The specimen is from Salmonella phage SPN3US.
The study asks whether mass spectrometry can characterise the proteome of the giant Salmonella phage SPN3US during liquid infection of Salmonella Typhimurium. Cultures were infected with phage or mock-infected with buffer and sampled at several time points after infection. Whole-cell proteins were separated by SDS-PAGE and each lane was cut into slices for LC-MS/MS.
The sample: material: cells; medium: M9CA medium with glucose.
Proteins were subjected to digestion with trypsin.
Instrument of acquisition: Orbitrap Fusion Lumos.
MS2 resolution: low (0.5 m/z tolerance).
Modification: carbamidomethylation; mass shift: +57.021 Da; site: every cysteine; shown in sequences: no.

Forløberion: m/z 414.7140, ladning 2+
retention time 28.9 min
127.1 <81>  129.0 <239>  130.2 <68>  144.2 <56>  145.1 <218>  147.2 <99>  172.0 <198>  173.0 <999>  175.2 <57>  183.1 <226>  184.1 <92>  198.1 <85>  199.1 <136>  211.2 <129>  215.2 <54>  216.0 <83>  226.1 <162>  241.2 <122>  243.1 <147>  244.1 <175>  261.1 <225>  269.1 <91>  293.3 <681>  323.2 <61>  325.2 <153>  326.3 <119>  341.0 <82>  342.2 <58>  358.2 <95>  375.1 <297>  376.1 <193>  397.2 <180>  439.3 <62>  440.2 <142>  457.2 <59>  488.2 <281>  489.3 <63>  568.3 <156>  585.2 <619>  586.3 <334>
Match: N(deam)GAPLNNK (95%)
Elemental formula: C34H57N11O13 | Calculated monoisotopic mass: 827.4137 Da | Error: -0.3 ppm | Explained intensity: 58% | Backbone bonds with an ion: 6 of 7 | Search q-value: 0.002 | Measured neutral mass: 827.413 Da
Interpreted peaks: 147.2 y1; 261.1 y2; 375.1 y3; 488.2 y4; 585.2 y5; 293.3 y5^2+; 173.0 b2; 244.1 b3; 341.0 b4; 568.3 b6; 358.2 y3-17; 226.1 b3-18; 323.2 b4-18; 145.1 a2; 216.0 a3; 489.3 y4 iso1